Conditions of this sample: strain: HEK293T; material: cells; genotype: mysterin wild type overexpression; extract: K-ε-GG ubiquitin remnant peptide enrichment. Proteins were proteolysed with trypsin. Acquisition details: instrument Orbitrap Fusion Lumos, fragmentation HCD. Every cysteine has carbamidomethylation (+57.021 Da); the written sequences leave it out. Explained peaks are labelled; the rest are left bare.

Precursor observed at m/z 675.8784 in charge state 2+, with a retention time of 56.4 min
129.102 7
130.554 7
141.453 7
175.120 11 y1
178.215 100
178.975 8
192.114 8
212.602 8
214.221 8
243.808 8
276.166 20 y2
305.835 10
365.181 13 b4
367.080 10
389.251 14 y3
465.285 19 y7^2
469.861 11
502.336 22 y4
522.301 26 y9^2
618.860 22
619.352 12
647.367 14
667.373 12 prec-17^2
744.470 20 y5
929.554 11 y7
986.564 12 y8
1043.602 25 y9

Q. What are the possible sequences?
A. (-17.03)-QPVGGGQK(+114.04)LLTR [almost certain, 99%]

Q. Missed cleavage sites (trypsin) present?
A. No missed cleavages.

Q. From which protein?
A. Nucleolar and coiled-body phosphoprotein 1 (NOLC1, Q14978), residues 408 to 419.